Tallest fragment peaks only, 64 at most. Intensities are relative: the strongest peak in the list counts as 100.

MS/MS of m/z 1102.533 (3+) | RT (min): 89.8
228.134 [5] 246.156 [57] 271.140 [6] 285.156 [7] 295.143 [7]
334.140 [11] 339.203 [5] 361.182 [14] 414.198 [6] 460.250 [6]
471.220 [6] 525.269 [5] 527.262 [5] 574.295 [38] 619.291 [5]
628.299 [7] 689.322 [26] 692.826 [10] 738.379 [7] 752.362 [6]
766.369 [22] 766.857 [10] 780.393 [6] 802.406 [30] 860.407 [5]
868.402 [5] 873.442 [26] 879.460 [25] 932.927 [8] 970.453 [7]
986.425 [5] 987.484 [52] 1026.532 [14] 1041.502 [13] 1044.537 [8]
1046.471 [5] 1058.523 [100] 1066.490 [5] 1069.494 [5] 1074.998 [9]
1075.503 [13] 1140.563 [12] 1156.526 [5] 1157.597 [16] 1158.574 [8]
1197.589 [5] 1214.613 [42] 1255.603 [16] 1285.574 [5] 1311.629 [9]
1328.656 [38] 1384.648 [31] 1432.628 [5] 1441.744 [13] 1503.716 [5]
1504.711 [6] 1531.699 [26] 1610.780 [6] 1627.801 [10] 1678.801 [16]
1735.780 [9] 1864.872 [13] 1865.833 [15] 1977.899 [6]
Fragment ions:
mz,ion
246.156,y2 +AR
361.182,y3 +D
460.250,y4 +V
574.295,y5 +N
689.322,y6 +D
802.406,y7 +L
873.442,y8 +A
987.484,y9 +N
1058.523,y10 +A
1157.597,y11 +V
1214.613,y12 +G
1328.656,y13 +N
1441.744,y14 +L
1627.801,y16 +GE
766.369,b7
879.460,b8 +I
1026.532,b9 +F
1140.563,b10 +N
1255.603,b11 +D
628.299,b11(2+)
1384.648,b12 +E
692.826,b12(2+)
1531.699,b13 +F
1678.801,b14 +F
1735.780,b15 +G
868.402,b15(2+)
1864.872,b16 +E
932.927,b16(2+)
1977.899,b17 +L
1046.471,b18(2+) +N
1074.998,b19(2+) +G
970.453,y9-NH3
1041.502,y10-NH3
1197.589,y12-NH3
1311.629,y13-NH3
1610.780,y16-NH3
619.291,b11-H2O(2+)
1066.490,b19-NH3(2+)
738.379,a7
1503.716,a13
228.134,int(LN)
271.140,int(NGV)
285.156,int(LNG)
295.143,int(FF)
334.140,int(FGE)
414.198,int(GELN)
527.262,int(EHIF)
1075.503,b19(2+) isotope
1504.711,a13 isotope
Proposed sequence: VGLETEHIFNDEFFGELNGVANALDNVDAR (confident, 99%)
Molecular formula: C145H217N39O50
Intensity explained: 90%

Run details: Digestion: trypsin. These are HCD spectra.